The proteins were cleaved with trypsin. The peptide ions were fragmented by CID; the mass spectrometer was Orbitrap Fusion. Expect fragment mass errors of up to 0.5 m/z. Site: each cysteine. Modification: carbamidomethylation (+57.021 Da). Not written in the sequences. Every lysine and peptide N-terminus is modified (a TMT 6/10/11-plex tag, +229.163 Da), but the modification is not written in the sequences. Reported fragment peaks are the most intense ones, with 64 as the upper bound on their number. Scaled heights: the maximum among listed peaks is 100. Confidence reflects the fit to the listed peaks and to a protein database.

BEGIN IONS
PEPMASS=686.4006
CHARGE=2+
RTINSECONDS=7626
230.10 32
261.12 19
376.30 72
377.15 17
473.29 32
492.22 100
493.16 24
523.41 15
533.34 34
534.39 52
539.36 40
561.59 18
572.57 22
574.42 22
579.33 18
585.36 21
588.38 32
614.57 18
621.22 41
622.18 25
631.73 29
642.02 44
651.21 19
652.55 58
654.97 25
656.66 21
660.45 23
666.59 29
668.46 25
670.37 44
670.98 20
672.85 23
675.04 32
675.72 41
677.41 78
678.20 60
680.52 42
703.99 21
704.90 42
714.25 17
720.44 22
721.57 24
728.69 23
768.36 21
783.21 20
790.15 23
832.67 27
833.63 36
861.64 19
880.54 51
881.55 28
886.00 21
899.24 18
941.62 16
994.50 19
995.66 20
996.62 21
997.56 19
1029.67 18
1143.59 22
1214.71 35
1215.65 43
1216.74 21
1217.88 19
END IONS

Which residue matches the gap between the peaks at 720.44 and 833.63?
With a residue mass of 113.08, leucine or isoleucine (L/I) matches the gap of 113.19.

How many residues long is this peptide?
7 residues long.

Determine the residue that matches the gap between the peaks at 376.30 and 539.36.
The peaks are 163.06 apart, matching tyrosine (Y) with residue mass 163.06.

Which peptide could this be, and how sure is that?
FDEVLYK
Match probability: 99%
Other contenders: none close

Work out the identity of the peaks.
y1 (376.30); b2 (492.22); b2 M+1 (493.16); y2 (539.36); b3 (621.22); y3 (652.55); precursor-H2O++ (677.41); b4 (720.44); b5 (833.63); y5 (880.54); y5 M+1 (881.55); y6 (995.66); b6 (996.62)

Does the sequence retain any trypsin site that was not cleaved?
Zero missed sites.

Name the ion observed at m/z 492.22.
For m/z 492.22, the assignment is b2: the first 2 residues (FD), charge 1+.

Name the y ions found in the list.
y1, y2, y3, y5 and y6.